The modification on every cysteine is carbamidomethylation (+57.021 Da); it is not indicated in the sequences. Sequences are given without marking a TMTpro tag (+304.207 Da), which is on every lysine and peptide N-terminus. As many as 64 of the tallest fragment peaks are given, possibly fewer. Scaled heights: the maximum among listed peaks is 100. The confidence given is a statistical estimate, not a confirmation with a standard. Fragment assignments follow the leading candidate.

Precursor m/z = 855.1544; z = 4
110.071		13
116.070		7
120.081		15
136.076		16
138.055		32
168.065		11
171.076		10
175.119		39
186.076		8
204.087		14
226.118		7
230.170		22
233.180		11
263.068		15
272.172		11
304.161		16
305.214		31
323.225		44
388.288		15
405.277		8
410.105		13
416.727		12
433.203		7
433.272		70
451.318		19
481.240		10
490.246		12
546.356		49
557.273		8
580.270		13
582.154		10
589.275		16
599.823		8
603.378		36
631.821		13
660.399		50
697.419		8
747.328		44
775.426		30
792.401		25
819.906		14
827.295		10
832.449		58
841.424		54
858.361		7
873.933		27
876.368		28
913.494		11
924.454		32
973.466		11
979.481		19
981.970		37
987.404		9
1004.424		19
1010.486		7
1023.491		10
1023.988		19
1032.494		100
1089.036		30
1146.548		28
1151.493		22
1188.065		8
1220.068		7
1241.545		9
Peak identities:
y1 175.119
y2 304.161
y3 433.203
y6 747.328
y7 876.368
y8 1004.424
y9 1151.493
y10 2+ 792.401
y11 2+ 873.933
y12 2+ 924.454
y13 2+ 981.970
y14 2+ 1032.494
y15 2+ 1089.036
y16 2+ 1146.548
y17 2+ 1220.068
b1 433.272
b2 546.356
b3 603.378
b4 660.399
b5 775.426
b6 832.449
b7 979.481
b9 1241.545
y7-H2O 858.361
y8-NH3 987.404
y13-NH3 2+ 973.466
y14-H2O 2+ 1023.491
y14-NH3 2+ 1023.988
y17-CH4SO 2+ 1188.065
a1 405.277
int M[+15.9949]D 263.068
int M[+15.9949]M[+15.9949]D 410.105
int TYK 697.419
imm(F) 120.081
imm(Y) 136.076
intact tag 305.214
Top hit: QIGGDGM[+15.9949]M[+15.9949]DITDTYKFQEGQEEER 99%
Modified residues: oxidation on M7 and oxidation on M8 | Molecular formula: C131[13C]14H227N33[15N]4O53S2 | Theoretical neutral mass: 3416.5997 Da | Precursor error: -3.3 ppm | Explained intensity: 69% | Backbone bonds with an ion: 21 of 23 | Neutral mass: 3416.588 Da

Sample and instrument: The sample was taken from Homo sapiens. Digestion of the proteins employed trypsin. Instrument: Orbitrap Exploris 480; fragmentation: HCD.